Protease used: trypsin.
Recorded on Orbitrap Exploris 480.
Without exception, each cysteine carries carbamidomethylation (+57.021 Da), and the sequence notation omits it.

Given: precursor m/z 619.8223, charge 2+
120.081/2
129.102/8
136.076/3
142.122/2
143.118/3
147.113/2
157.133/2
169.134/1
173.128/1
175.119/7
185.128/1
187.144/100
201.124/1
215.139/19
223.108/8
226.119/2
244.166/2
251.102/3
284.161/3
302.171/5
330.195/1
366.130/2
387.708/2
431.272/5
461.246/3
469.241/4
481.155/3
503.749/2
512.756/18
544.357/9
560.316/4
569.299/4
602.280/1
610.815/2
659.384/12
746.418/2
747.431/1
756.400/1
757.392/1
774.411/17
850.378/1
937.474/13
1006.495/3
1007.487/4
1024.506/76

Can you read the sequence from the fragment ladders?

Precursor m/z 619.8223 at 2+ works out to 1237.630 Da neutral mass.

Start at 19.018 (water plus a proton) and follow the y series from the C-terminus:
y1 175.119: +156.101 = R
y3 431.272: +256.153 = perhaps K + Q (order unknown)
y4 544.357: +113.085 = L/I
y5 659.384: +115.027 = D
y6 774.411: +115.027 = D
y7 937.474: +163.063 = Y
y8 1024.506: +87.032 = S
MH+ exceeds the last y ion by 214.13, corresponding to perhaps L/I + T (order unknown)

b ions: N-terminus first, starting mass one proton (1.007):
b2 215.139: +214.132 = perhaps L/I + T (order unknown)
b3 302.171: +87.032 = S

Together the steps give {214.132}SYDDL{256.153}R, with each open stretch written as its mass. L stands for leucine or isoleucine, which have the same mass.

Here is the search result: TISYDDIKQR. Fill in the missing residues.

TI accounts for the 214.132 gap (calc. 214.132).
KQ accounts for the 256.153 gap (calc. 256.154).
Calculated mass 1237.630 Da; observed 1237.630 Da.

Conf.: very strong, 99%
Marked peaks: 175.119 [y1], 431.272 [y3], 544.357 [y4], 659.384 [y5], 330.195 [y5++], 774.411 [y6], 387.708 [y6++], 937.474 [y7], 469.241 [y7++], 1024.506 [y8], 512.756 [y8++], 569.299 [y9++], 215.139 [b2], 302.171 [b3], 756.400 [y6-H2O], 1006.495 [y8-H2O], 1007.487 [y8-NH3], 503.749 [y8-H2O++], 284.161 [b3-H2O], 187.144 [a2], 610.815 [prec-H2O++], 173.128 [internal-IS-CO], 201.124 [internal-IS], 223.108 [internal-SY-CO], 251.102 [internal-SY], 366.130 [internal-SYD], 481.155 [internal-SYDD], 136.076 [immonium Y]